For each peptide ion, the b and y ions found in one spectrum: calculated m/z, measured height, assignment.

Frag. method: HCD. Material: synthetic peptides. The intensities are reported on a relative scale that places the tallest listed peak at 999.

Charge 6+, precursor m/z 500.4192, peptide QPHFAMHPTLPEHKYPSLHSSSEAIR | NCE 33
175.12 677 [y1] / 180.12 43 [y3++] / 226.12 55 [b2] / 288.20 820 [y2] / 359.24 999 [y3] /
363.18 32 [b3] / 395.21 59 [y11+++] / 443.72 252 [y8++] / 488.28 132 [y4] / 492.26 286 [y13+++] /
537.95 86 [y14+++] / 543.78 95 [y10++] / 575.31 263 [y5] / 580.79 75 [b10++] / 581.28 91 [b5] /
592.31 385 [y11++] / 613.31 179 [y16+++] / 651.01 48 [y17+++] / 662.35 335 [y6] / 673.84 140 [y12++] /
737.89 43 [y13++] / 749.38 530 [y7] / 750.37 220 [b19+++] / 886.44 143 [y8] / 919.46 56 [y16++] /
1086.55 37 [y10] / 1183.61 41 [y11]

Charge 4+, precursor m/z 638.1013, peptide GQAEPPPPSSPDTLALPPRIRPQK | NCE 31
147.11 101 [y1] / 186.09 571 [b2] / 257.12 405 [b3] / 372.22 37 [y3] / 386.17 256 [b4] /
483.22 198 [b5] / 496.31 48 [y8++] / 534.65 243 [y14+++] / 552.85 44 [y9++] / 580.27 190 [b6] /
588.37 214 [y10++] / 625.03 134 [y17+++] / 644.91 126 [y11++] / 657.38 589 [y18+++] / 677.33 39 [b7] /
689.73 450 [y19+++] / 695.44 239 [y12++] / 722.08 999 [y20+++] / 752.95 132 [y13++] / 801.48 428 [y14++] /
844.99 121 [y15++] / 888.51 190 [y16++] / 937.04 500 [y17++] / 948.44 44 [b10] / 985.56 310 [y18++] /
1034.09 72 [y19++]

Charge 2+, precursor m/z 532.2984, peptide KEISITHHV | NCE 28
255.15 839 [y2] / 258.14 152 [b2] / 371.23 184 [b3] / 392.20 197 [y3] / 468.25 89 [y8++] /
473.76 495 [b8++] / 493.25 374 [y4] / 571.34 94 [b5] / 606.34 125 [y5] / 672.39 61 [b6] /
693.37 638 [y6] / 806.45 999 [y7] / 809.45 732 [b7] / 935.49 854 [y8]

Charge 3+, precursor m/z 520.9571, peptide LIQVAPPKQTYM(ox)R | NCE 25
175.12 6 [y1] / 227.18 146 [b2] / 355.23 113 [b3] / 454.30 30 [b4] / 470.24 39 [y7++] /
485.22 6 [y3] / 518.77 709 [y8++] / 525.34 16 [b5] / 554.28 350 [y9++] / 586.27 29 [y4] /
603.82 318 [y10++] / 667.85 999 [y11++] / 714.32 26 [y5] / 724.39 104 [y12++] / 939.47 44 [y7] /
1036.52 50 [y8] / 1107.56 9 [y9]

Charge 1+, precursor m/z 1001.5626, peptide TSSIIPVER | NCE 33
175.12 999 [y1] / 276.12 121 [b3] / 389.20 420 [b4] / 500.28 690 [y4] / 502.29 123 [b5] /
613.37 121 [y5] / 813.48 105 [y7] / 900.51 134 [y8]

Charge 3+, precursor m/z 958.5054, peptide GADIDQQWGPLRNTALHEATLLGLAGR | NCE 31
129.07 98 [b2] / 175.12 319 [y1] / 232.14 79 [y2] / 244.09 679 [b3] / 303.18 98 [y3] /
357.18 305 [b4] / 416.26 117 [y4] / 472.20 169 [b5] / 473.28 492 [y5] / 569.32 705 [y11++] /
586.37 420 [y6] / 600.26 146 [b6] / 625.86 131 [y12++] / 699.45 281 [y7] / 728.32 146 [b7] /
800.50 509 [y8] / 812.40 98 [b15++] / 846.98 141 [y16++] / 868.94 120 [b16++] / 871.54 999 [y9] /
914.40 61 [b8] / 937.47 380 [b17++] / 952.05 360 [y18++] / 980.56 839 [y19++] / 1000.58 951 [y10] /
1001.99 312 [b18++] / 1037.51 209 [b19++] / 1073.60 589 [y20++] / 1088.03 90 [b20++] / 1137.63 758 [y21++] /
1137.64 758 [y11] / 1144.57 112 [b21++] / 1201.66 295 [y22++] / 1259.17 511 [y23++] / 1315.71 98 [y24++] /
1736.87 184 [b16]

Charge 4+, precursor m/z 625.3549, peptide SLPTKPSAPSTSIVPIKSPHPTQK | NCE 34
147.11 49 [y1] / 201.12 432 [b2] / 237.14 15 [y4++] / 275.17 54 [y2] / 298.18 9 [b3] /
305.67 14 [y5++] / 354.20 33 [y6++] / 376.22 46 [y3] / 378.22 89 [y10+++] / 397.71 21 [y7++] /
411.24 37 [y11+++] / 461.76 120 [y8++] / 473.27 444 [y4] / 477.95 9 [y13+++] / 511.63 10 [y14+++] /
518.30 50 [y9++] / 527.32 6 [b5] / 534.29 72 [b11++] / 566.83 999 [y10++] / 572.99 92 [y16+++] /
610.33 75 [y5] / 616.36 264 [y11++] / 658.03 40 [y19+++] / 672.90 26 [y12++] / 700.73 81 [y20+++] /
707.38 261 [y6] / 708.40 96 [b21+++] / 716.42 93 [y13++] / 732.41 7 [b15++] / 734.41 16 [y21+++] /
766.77 121 [y22+++] / 766.94 78 [y14++] / 782.44 56 [b8] / 794.42 250 [y7] / 810.46 77 [y15++] /
858.99 146 [y16++] / 894.50 30 [y17++] / 922.51 271 [y8] / 938.02 34 [y18++] / 986.55 371 [y19++] /
1035.59 68 [y9] / 1050.59 36 [y20++] / 1067.57 96 [b11] / 1132.65 611 [y10] / 1149.64 9 [y22++] /
1154.61 12 [b12] / 1231.72 80 [y11] / 1344.80 13 [y12] / 1431.83 10 [y13] / 1716.96 10 [y16]

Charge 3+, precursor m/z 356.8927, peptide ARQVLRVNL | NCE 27
132.10 169 [y1] / 228.15 62 [b2] / 356.20 137 [b3] / 362.73 166 [b6++] / 412.27 44 [b7++] /
469.29 999 [b8++] / 501.31 93 [y4] / 568.36 20 [b5] / 614.40 99 [y5]

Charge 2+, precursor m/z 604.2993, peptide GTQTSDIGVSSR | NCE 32
159.08 125 [b2] / 175.12 88 [y1] / 262.15 103 [y2] / 287.14 73 [b3] / 349.18 346 [y3] /
388.18 102 [b4] / 410.71 5 [y8++] / 448.25 118 [y4] / 475.21 11 [b5] / 505.27 893 [y5] /
525.26 30 [y10++] / 590.24 22 [b6] / 618.36 567 [y6] / 703.33 21 [b7] / 733.38 414 [y7] /
820.42 831 [y8] / 859.42 6 [b9] / 921.46 999 [y9] / 1033.48 39 [b11] / 1049.52 134 [y10]

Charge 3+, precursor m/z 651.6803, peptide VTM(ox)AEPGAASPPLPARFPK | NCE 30
147.11 27 [y1] / 201.12 97 [b2] / 244.17 48 [y2] / 348.16 52 [b3] / 358.22 49 [y6++] /
419.20 96 [b4] / 463.28 53 [y8++] / 511.81 630 [y9++] / 548.24 114 [b5] / 555.33 56 [y10++] /
590.85 18 [y11++] / 626.36 18 [y12++] / 654.87 46 [y13++] / 703.40 999 [y14++] / 715.42 239 [y6] /
767.92 80 [y15++] / 773.35 32 [b8] / 803.44 171 [y16++] / 828.51 14 [y7] / 844.39 20 [b9] /
876.96 120 [y17++] / 925.56 213 [y8] / 931.42 22 [b10] / 1022.61 311 [y9] / 1109.65 79 [y10] /
1180.68 28 [y11] / 1308.74 13 [y13] / 1405.80 21 [y14]

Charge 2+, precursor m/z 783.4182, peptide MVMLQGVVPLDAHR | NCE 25
175.12 106 [y1] / 231.12 339 [b2] / 362.16 492 [b3] / 383.21 143 [y3] / 475.24 119 [b4] /
602.84 197 [y11++] / 603.30 71 [b5] / 660.32 75 [b6] / 668.36 187 [y12++] / 708.38 970 [y6] /
759.39 228 [b7] / 807.45 599 [y7] / 858.46 197 [b8] / 906.52 172 [y8] / 963.54 999 [y9] /
1091.60 408 [y10] / 1204.68 160 [y11] / 1335.72 89 [y12]